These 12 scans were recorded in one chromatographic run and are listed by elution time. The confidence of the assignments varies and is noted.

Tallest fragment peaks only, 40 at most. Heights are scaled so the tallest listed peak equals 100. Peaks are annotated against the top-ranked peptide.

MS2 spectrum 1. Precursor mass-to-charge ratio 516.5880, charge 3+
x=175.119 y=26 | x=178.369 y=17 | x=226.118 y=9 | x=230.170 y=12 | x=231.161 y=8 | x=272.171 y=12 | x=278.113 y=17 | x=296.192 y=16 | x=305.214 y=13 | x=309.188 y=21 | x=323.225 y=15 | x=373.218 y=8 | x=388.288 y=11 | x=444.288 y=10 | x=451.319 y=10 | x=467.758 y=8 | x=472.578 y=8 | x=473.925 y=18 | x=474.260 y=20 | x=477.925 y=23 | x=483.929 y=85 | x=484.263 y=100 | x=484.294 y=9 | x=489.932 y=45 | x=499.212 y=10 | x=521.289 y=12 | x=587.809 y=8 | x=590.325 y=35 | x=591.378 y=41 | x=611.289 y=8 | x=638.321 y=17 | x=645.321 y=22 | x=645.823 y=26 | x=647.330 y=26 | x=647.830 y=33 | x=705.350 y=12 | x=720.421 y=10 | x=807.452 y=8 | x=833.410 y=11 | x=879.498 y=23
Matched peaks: 175.119 y1; 590.325 y5; 705.350 y6; 833.410 y7; 231.161 b1++; 309.188 b3-H3PO4++; 373.218 b4-H3PO4++; 587.809 b8-H3PO4++; 483.929 precursor-H3PO4+++; 305.214 whole tag; 484.263 precursor-H3PO4+++ iso1
Interpretation: (tmtpro)-RSS(ph)QDSLNTR (about even, 55%) or (tmtpro)-RS(ph)SQDSLNTR (about even, 45%)
Localization is not certain.
Protein match: E3 ubiquitin-protein ligase MARCHF7 (Marchf7, Q9WV66)

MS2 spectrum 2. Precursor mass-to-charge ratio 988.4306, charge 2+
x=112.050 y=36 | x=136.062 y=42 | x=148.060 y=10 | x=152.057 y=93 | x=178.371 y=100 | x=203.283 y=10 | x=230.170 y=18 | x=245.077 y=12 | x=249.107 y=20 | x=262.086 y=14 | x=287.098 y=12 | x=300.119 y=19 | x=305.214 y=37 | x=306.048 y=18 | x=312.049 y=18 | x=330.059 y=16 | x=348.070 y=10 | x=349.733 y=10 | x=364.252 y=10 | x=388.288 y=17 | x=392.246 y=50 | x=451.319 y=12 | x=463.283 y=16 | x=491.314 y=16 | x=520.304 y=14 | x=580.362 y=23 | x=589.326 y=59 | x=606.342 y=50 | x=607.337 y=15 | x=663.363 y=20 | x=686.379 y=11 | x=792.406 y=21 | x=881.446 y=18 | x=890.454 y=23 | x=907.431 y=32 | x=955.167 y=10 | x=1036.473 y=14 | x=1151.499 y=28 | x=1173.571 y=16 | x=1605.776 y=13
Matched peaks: 451.319 y1; 580.362 y2; 392.246 b1; 463.283 b2; 520.304 b3; 607.337 b4; 589.326 b4-H2O; 686.379 b5-H2O; 364.252 a1; 305.214 whole tag
Interpretation: (tmtpro)-SAGSPS(ph)S(ph)DQDEK(tmtpro) (more likely than not, 80%) or (tmtpro)-SAGS(ph)PSS(ph)DQDEK(tmtpro) (less likely, 10%) or (tmtpro)-SAGS(ph)PS(ph)SDQDEK(tmtpro) (less likely, 5%)
Localization is not certain.
Protein match: Protein PRRC2C (Prrc2c, Q3TLH4)

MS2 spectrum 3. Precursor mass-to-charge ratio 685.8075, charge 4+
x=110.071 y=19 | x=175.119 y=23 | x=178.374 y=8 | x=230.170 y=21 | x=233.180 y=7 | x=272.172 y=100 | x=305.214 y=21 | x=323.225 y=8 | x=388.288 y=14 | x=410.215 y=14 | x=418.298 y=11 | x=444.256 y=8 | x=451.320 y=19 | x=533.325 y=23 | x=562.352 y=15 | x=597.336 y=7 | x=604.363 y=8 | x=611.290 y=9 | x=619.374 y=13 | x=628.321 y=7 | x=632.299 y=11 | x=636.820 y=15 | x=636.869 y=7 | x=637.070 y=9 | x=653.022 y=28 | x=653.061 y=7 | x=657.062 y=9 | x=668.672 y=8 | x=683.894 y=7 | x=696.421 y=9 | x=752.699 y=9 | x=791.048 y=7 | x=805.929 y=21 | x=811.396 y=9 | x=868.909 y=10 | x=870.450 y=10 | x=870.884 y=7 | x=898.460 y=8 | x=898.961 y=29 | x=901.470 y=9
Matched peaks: 175.119 y1; 272.172 y2; 418.298 b1; 533.325 b2; 604.363 b3; 562.352 b5++; 619.374 b6++; 683.894 b7++; 805.929 b9++; 870.450 b10++; 898.961 b11++; 110.071 H immonium; 305.214 whole tag
Interpretation: (tmtpro)-IDASK(tmtpro)NEEDEGHSNS(ph)S(ph)PR (about even, 50%) or (tmtpro)-IDASK(tmtpro)NEEDEGHS(ph)NSS(ph)PR (about even, 45%)
Localization is not certain.
Protein match: Heterogeneous nuclear ribonucleoprotein D0 (Hnrnpd, Q60668)

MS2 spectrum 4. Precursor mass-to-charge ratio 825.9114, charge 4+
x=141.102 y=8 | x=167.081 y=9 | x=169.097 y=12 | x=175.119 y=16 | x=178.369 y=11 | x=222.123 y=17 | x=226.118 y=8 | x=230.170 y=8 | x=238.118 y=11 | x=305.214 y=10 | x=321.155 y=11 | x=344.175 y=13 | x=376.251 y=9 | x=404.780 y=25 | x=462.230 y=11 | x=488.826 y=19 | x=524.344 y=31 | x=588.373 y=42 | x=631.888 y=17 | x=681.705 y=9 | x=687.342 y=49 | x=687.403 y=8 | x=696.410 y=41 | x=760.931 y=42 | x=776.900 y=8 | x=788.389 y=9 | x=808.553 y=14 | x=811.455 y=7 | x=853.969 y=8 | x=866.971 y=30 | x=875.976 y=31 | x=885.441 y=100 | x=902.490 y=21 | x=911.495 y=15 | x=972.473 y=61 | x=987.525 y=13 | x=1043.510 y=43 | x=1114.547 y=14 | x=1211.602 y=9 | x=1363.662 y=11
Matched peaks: 175.119 y1; 462.230 y4; 687.342 y6; 344.175 y6++; 788.389 y7; 885.441 y8; 972.473 y9; 1043.510 y10; 1114.547 y11; 1211.602 y12; 376.251 b1; 808.553 b2; 404.780 b2++; 488.826 b4++; 524.344 b5++; 588.373 b6++; 631.888 b7++; 696.410 b8++; 760.931 b9++; 875.976 b11++; 911.495 b12++; 687.403 b8-H2O++; 866.971 b11-H2O++; 902.490 b12-H2O++; 141.102 PA-CO internal; 169.097 PA internal; 226.118 PQ internal; 305.214 whole tag
Interpretation: (tmtpro)-AK(tmtpro)PAAQSEEETATS(ph)PAASPTPQSAER (more likely than not, 80%) or (tmtpro)-AK(tmtpro)PAAQSEEET(ph)ATSPAASPTPQSAER (less likely, 10%) or (tmtpro)-AK(tmtpro)PAAQSEEETAT(ph)SPAASPTPQSAER (less likely, 10%)
Localization is not certain.
Protein match: Eukaryotic translation initiation factor 3 subunit B (Eif3b, Q8JZQ9)

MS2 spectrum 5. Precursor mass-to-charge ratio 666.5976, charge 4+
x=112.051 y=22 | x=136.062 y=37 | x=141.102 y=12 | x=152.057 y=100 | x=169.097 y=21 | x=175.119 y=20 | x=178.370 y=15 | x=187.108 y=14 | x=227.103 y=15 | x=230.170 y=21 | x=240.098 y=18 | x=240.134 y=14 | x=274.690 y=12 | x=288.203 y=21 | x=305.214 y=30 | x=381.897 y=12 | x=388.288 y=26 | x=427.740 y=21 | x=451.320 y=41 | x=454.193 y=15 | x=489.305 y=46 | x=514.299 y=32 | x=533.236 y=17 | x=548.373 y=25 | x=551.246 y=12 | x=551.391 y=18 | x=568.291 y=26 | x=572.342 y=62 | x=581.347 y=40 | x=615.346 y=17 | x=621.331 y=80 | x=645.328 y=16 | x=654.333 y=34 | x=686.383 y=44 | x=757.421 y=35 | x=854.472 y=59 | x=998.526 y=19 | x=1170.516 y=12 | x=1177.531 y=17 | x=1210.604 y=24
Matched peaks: 175.119 y1; 288.203 y2; 514.299 y4; 615.346 y5; 686.383 y6; 757.421 y7; 854.472 y8; 427.740 y8++; 998.526 y10; 1210.604 y12; 654.333 y13++; 645.328 y13-H2O++; 489.305 b4-H3PO4++; 581.347 b6-H3PO4++; 621.331 b6-H2O++; 141.102 PA-CO internal; 169.097 PA internal; 227.103 PE internal; 240.134 PAA internal; 454.193 PPDGS internal; 551.246 PPPDGS internal; 305.214 whole tag
Interpretation: (tmtpro)-GNK(tmtpro)S(ph)PSPPPDGSPAATPEIR (highly likely, 95%)
Protein match: Myc box-dependent-interacting protein 1 (Bin1, O08539)

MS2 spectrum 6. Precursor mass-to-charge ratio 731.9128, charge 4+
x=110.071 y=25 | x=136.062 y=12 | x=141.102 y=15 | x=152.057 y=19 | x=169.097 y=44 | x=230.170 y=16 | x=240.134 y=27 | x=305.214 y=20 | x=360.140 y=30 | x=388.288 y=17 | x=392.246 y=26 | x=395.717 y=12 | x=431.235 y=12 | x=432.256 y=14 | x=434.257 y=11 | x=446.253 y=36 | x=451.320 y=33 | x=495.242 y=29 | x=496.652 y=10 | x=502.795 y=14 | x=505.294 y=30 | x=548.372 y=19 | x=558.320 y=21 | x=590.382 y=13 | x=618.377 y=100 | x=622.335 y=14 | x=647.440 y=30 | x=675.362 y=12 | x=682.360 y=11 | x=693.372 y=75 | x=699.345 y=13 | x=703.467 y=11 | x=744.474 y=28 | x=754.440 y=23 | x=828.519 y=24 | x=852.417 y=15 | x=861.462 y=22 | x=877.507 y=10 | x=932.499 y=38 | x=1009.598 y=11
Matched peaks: 451.320 y1; 647.440 y3; 877.507 y10++; 392.246 b1; 622.335 b3; 693.372 b4; 861.462 b6; 932.499 b7; 744.474 y8-H3PO4++; 828.519 y10-H3PO4++; 675.362 b4-H2O; 240.134 APA internal; 305.214 whole tag
Interpretation: (tmtpro)-SETAPAAPAAPAPVEK(tmtpro)T(ph)PVK(tmtpro) (highly likely, 90%)
Protein match: Histone H1.3 (H1-3, P43277)

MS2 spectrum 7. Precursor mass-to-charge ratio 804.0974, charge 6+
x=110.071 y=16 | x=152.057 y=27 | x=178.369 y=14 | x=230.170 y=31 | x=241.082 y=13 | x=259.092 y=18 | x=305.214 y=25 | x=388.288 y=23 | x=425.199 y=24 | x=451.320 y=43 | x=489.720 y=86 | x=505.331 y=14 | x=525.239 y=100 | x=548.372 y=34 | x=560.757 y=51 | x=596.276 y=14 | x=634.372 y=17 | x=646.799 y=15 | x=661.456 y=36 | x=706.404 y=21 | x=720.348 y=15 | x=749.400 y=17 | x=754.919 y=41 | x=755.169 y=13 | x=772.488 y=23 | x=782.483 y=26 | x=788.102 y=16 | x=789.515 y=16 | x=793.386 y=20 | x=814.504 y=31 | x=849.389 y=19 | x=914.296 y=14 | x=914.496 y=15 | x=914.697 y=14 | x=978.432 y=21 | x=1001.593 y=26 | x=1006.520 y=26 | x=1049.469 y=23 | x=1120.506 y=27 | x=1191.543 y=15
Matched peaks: 451.320 y1; 661.456 y3; 789.515 y4; 1001.593 y6; 814.504 y9++; 782.483 y13+++; 505.331 b2; 634.372 b3; 772.488 y4-NH3; 110.071 H immonium; 305.214 whole tag
Interpretation: (tmtpro)-SLENETLNK(tmtpro)EEDC(cam)HS(ph)PTSK(tmtpro)PPK(tmtpro)PDQPLK(tmtpro) (about even, 50%) or (tmtpro)-SLENET(ph)LNK(tmtpro)EEDC(cam)HSPTSK(tmtpro)PPK(tmtpro)PDQPLK(tmtpro) (less likely, 25%) or (tmtpro)-SLENETLNK(tmtpro)EEDC(cam)HSPTS(ph)K(tmtpro)PPK(tmtpro)PDQPLK(tmtpro) (less likely, 10%) or (tmtpro)-SLENETLNK(tmtpro)EEDC(cam)HSPT(ph)SK(tmtpro)PPK(tmtpro)PDQPLK(tmtpro) (less likely, 5%)
Localization is not certain.
Protein match: Eukaryotic translation initiation factor 4B (Eif4b, Q8BGD9)

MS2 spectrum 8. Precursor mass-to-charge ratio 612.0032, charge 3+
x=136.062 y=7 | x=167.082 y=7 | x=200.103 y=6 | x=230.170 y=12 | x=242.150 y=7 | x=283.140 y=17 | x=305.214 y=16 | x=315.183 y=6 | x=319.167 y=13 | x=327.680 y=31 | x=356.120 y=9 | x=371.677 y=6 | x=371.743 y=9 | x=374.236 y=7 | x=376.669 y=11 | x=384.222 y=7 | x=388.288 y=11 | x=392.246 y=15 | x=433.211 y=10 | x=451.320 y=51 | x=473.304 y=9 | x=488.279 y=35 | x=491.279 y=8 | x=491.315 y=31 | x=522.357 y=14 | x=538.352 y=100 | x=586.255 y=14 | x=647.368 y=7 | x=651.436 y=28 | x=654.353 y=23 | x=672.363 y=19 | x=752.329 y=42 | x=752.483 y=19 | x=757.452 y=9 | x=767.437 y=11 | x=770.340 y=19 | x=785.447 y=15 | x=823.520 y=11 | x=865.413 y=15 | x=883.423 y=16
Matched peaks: 451.320 y1; 538.352 y2; 651.436 y3; 752.483 y4; 823.520 y5; 586.255 b2; 770.340 b4; 883.423 b5; 488.279 b2-H3PO4; 672.363 b4-H3PO4; 752.329 b4-H2O; 785.447 b5-H3PO4; 865.413 b5-H2O; 200.103 QA internal; 242.150 IQ internal; 305.214 whole tag
Interpretation: (tmtpro)-S(ph)NPSIQATLSK(tmtpro) (almost certain, 98%)
Protein match: CREB-regulated transcription coactivator 3 (Crtc3, Q91X84)

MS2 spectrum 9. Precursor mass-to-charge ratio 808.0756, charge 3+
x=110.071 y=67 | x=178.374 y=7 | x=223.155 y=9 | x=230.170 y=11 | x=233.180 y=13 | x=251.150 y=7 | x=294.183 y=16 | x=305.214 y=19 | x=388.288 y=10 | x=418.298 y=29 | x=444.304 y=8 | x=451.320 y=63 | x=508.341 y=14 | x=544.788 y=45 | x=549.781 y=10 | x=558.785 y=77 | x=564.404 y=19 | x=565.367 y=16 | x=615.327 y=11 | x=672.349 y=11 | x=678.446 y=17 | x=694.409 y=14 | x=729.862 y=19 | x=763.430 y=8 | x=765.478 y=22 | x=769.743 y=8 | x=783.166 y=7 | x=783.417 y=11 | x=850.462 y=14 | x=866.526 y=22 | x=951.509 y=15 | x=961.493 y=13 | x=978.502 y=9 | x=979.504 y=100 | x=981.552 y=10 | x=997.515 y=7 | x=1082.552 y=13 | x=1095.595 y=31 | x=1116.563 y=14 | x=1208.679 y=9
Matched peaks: 451.320 y1; 564.404 y2; 678.446 y3; 765.478 y4; 866.526 y5; 981.552 y6; 1095.595 y7; 1208.679 y8; 418.298 b1; 565.367 b2; 694.409 b3; 763.430 b4-H3PO4; 850.462 b5-H3PO4; 979.504 b6-H3PO4; 1116.563 b7-H3PO4; 558.785 b7-H3PO4++; 615.327 b8-H3PO4++; 672.349 b9-H3PO4++; 729.862 b10-H3PO4++; 223.155 HI-CO internal; 251.150 HI internal; 110.071 H immonium; 305.214 whole tag
Interpretation: (tmtpro)-LFES(ph)SEHINDTSNLK(tmtpro) (about even, 55%) or (tmtpro)-LFESS(ph)EHINDTSNLK(tmtpro) (about even, 45%)
Localization is not certain.
Protein match: Protein EVI2B (Evi2b, Q8VD58)

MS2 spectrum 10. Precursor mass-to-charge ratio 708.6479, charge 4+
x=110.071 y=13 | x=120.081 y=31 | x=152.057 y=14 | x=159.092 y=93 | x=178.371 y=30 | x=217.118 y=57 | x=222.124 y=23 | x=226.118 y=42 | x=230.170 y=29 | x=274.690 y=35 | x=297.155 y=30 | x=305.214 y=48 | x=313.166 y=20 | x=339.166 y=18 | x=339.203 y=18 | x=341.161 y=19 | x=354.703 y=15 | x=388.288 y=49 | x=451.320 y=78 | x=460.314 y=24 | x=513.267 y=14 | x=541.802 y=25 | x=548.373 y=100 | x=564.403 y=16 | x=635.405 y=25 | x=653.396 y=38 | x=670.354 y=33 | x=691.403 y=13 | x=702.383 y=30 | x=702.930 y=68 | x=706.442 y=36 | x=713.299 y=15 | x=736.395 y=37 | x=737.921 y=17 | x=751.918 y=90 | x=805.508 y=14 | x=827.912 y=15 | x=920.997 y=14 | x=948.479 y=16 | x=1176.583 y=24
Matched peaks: 451.320 y1; 548.373 y2; 274.690 y2++; 635.405 y3; 706.442 y4; 805.508 y5; 702.383 b7++; 751.918 b8++; 920.997 b12++; 460.314 b3-H3PO4++; 653.396 b7-H3PO4++; 702.930 b8-H3PO4++; 339.166 PSPG internal; 341.161 PGW internal; 159.092 W immonium; 305.214 whole tag
Interpretation: (tmtpro)-LK(tmtpro)S(ph)PSMAVPSPGWVASPK(tmtpro) (highly likely, 95%)
Protein match: B-cell CLL/lymphoma 9-like protein (Bcl9l, Q67FY2)

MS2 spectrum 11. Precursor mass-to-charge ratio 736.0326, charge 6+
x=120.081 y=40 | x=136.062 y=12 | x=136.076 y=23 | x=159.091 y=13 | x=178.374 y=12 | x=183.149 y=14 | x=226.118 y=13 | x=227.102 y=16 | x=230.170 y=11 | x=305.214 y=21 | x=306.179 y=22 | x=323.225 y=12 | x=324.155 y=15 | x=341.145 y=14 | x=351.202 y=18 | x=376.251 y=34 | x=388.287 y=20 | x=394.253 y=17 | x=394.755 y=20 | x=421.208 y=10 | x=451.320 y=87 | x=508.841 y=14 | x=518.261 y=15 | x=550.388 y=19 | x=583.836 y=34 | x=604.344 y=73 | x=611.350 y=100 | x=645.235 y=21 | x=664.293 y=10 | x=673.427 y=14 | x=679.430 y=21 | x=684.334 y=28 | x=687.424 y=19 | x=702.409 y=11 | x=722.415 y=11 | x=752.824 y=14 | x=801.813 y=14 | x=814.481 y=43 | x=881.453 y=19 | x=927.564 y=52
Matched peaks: 451.320 y1; 611.350 y2; 306.179 y2++; 881.453 y13++; 376.251 b1; 604.344 b3; 814.481 b5; 927.564 b6; 226.118 PQ internal; 227.102 PE internal; 324.155 PPE internal; 341.145 PQD internal; 421.208 PPPE internal; 518.261 PPPPE internal; 645.235 PESSED internal; 664.293 PPEPQD internal; 305.214 whole tag
Interpretation: (tmtpro)-APMPLLPS(ph)PPPPEPESSEDPISPPEPQDLSSSIC(cam)K(tmtpro) (about even, 40%) or (tmtpro)-APMPLLPSPPPPEPESSEDPIS(ph)PPEPQDLSSSIC(cam)K(tmtpro) (less likely, 5%)
Localization is not certain.

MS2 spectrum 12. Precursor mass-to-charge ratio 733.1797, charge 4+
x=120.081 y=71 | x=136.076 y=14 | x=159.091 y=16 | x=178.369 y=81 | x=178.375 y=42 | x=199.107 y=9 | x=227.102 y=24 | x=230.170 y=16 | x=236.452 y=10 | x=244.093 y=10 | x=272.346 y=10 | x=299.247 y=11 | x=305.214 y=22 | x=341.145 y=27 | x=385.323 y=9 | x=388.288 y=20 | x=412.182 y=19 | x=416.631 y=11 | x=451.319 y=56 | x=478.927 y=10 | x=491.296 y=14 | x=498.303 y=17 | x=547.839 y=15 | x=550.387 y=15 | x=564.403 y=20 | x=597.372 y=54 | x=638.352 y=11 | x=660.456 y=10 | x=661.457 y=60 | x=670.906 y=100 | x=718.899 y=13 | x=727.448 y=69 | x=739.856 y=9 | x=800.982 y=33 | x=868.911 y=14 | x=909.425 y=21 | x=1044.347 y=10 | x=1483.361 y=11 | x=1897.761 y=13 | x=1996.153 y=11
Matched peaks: 451.319 y1; 564.403 y2; 661.457 y3; 491.296 b3++; 547.839 b4++; 597.372 b5++; 670.906 b6++; 727.448 b7++; 800.982 b8++; 199.107 PE-CO internal; 227.102 PE internal; 244.093 EN internal; 341.145 PEN internal; 412.182 APEN internal; 120.081 F immonium; 159.091 W immonium; 305.214 whole tag
Interpretation: (tmtpro)-K(tmtpro)EDLVFIFWAPENAPLK(tmtpro) (almost certain, 99%)
Protein match: Cofilin-1 (Cfl1, P18760)

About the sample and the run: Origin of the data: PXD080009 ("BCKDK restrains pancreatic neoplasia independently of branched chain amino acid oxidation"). Species sampled: Mus musculus. Sample conditions: material: pancreas tissue; extract: phosphopeptide enrichment (Fe-NTA). Digestion of the proteins employed trypsin. Mass spectrometer: Orbitrap Fusion Lumos. Fragmentation method: HCD.